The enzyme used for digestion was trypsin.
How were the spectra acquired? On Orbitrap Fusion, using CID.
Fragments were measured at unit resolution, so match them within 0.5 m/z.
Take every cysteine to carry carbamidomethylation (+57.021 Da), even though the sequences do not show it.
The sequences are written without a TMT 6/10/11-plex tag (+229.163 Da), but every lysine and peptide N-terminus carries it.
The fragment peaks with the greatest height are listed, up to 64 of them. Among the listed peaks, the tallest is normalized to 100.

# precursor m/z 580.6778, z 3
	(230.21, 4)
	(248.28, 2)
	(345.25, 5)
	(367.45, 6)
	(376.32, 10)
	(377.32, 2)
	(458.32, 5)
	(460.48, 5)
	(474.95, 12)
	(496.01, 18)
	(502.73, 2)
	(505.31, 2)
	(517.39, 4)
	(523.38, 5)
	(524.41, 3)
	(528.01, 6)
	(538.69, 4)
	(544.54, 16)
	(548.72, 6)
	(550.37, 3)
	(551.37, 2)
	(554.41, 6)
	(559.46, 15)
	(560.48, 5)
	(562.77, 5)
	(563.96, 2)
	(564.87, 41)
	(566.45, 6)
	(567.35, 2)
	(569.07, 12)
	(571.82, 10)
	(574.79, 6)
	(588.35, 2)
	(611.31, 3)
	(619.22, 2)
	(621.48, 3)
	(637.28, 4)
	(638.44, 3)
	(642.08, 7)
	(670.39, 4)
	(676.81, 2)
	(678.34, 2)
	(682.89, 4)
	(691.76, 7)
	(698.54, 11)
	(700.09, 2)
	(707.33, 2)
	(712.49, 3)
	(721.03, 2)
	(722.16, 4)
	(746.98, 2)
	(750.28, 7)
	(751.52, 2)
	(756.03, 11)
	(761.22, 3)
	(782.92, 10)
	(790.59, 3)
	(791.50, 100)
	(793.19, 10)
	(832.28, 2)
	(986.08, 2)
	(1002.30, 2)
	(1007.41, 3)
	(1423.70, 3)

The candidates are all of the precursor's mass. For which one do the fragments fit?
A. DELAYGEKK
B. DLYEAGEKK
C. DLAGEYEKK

Pick B, DLYEAGEKK. How many b and y ions match? 7 for A, 13 for B and 8 for C.

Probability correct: 0.99
Fragment matches:
- b1, 345.25
- y1, 376.32
- y1 isotope, 377.32
- b2, 458.32
- y5++, 496.01
- b3, 621.48
- y7++, 642.08
- b8++, 682.89
- y8++, 698.54
- b4, 750.28
- b7, 1007.41